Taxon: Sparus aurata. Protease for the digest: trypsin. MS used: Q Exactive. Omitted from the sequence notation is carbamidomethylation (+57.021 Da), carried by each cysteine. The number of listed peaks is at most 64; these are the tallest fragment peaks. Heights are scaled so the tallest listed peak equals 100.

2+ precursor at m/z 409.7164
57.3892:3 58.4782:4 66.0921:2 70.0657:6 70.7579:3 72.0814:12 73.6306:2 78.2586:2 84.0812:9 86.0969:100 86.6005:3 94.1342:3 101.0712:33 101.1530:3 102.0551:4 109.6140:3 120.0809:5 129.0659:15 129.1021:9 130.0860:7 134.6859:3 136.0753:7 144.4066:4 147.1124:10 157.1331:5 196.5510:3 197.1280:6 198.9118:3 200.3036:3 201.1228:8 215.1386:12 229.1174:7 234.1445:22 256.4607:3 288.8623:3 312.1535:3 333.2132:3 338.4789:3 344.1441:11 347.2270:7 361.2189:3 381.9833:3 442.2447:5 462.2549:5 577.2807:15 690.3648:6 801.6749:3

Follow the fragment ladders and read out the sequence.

The precursor m/z of 409.7164 at charge 2+ translates to a neutral mass of 817.418 Da.

The y series is read from the C-terminus and starts from water plus a proton (19.018):
y1 147.1124: +128.0946 = K
y2 234.1445: +87.0321 = S
y3 347.2270: +113.0825 = L/I
y4 462.2549: +115.0279 = D
y5 577.2807: +115.0258 = D
y6 690.3648: +113.0841 = L/I
Last y ion to MH+: 128.06 = perhaps Q, or A + G (order unknown)

From these steps alone: [gap 128.06]LDDLSK. I and L are not distinguished.

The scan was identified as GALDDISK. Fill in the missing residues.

128.06 Da is GA, whose residues add up to 128.059.
Peptide mass: 817.418 Da (calculated).

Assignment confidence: 99%
Annotation: {"imm K-NH3": 84.0812, "imm L/I": 86.0969, "a2+": 101.0712, "b2+": 129.0659, "y1-H2O+": 129.1021, "y1-NH3+": 130.0860, "y1+": 147.1124, "internal IS": 201.1228, "internal LD": 229.1174, "y2+": 234.1445, "internal LDD": 344.1441, "y3+": 347.2270, "y4+": 462.2549, "y5+": 577.2807, "y6+": 690.3648}